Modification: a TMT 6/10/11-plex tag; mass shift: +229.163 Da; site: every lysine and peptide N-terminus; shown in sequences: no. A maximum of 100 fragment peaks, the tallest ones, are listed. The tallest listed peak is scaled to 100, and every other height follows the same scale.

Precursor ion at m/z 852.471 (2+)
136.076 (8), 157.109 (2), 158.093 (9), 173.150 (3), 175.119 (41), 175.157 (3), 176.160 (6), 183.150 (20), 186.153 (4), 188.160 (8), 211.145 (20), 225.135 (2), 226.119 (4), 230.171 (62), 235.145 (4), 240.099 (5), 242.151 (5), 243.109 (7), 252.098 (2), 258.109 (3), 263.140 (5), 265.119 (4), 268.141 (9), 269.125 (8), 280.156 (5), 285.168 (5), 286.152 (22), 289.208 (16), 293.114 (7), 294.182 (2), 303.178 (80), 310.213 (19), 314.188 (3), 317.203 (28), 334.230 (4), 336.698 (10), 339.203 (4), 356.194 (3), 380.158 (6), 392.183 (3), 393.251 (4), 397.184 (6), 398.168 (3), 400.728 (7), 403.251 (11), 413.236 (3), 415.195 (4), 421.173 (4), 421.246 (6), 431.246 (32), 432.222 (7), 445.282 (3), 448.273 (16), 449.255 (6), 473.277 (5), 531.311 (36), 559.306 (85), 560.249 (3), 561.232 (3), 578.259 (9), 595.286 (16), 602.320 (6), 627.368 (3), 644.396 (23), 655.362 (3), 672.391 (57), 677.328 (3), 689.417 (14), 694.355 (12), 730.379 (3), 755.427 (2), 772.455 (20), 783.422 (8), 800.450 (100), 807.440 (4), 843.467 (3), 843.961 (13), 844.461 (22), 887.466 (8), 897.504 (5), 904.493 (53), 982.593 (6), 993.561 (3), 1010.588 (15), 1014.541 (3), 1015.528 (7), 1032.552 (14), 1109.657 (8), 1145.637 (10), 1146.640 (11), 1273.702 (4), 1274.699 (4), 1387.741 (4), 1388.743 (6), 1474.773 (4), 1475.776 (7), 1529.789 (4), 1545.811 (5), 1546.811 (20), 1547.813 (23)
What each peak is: y1+ +R (175.119); y2+ +Q (303.178); y3+ +E (432.222); y4+ +Y (595.286); y5+ +V (694.355); y6+ +I (807.440); y7+ +P (904.493); y8+ +Q (1032.552); y9+ +L (1145.637); y10+ +Q (1273.702); y11+ +N (1387.741); b1+ +S (317.203); b2+ +N (431.246); b3+ +Q (559.306); b4+ +L (672.391); b5+ +Q (800.450); b6+ +P (897.504); b7+ +I (1010.588); b8+ +V (1109.657); y1-H2O+ (157.109); y1-NH3+ (158.093); y2-H2O+ (285.168); y2-NH3+ (286.152); y3-NH3+ (415.195); y4-NH3+ (578.259); y5-NH3+ (677.328); y7-NH3+ (887.466); y8-H2O+ (1014.541); y8-NH3+ (1015.528); b2-H2O+ (413.236); b4-NH3+ (655.362); b5-NH3+ (783.422); b7-NH3+ (993.561); a1+ (289.208); a2+ (403.251); a3+ (531.311); a4+ (644.396); a5+ (772.455); a7+ (982.593); prec-H2O++ (843.467); prec-NH3++ (843.961); int(PI-CO) (183.150); int(PI) (211.145); int(QP) (226.119); int(VY-CO) (235.145); int(EQ-H2O) (240.099); int(QL) (242.151); int(NQ) (243.109); int(EQ) (258.109); int(VY) (263.140); int(YE-CO) (265.119); int(YE) (293.114); int(PIV) (310.213); int(LQP) (339.203); int(NQL) (356.194); int(VYE) (392.183); int(YEQ) (421.173); int(PIVY) (473.277); int(PIVYE) (602.320); int(PIVYEQ) (730.379); Y immonium (136.076); intact tag (230.171); prec-NH3++ M+1 (844.461); y9+ M+1 (1146.640); y10+ M+1 (1274.699); y11+ M+1 (1388.743)
Candidates: {"SNQLQPIVYEQR": "high, 99%"}
Elemental formula: C72[13C]4H123N20[15N]O23
Theoretical neutral mass: 1702.9205 Da
Intensity explained: 83%
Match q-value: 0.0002
Precursor neutral mass: 1702.927 Da
Residues whose order the peaks leave open: none

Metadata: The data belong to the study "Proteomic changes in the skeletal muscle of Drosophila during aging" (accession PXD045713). The sample under study is from Drosophila melanogaster. Sample conditions: run type: fraction series; strain: w1118; material: thorax (skeletal muscle), male; mixed conditions: age 1 week and 8 weeks; fraction: 15. The enzyme used for digestion was trypsin. Recorded with HCD fragmentation (instrument: Orbitrap Fusion).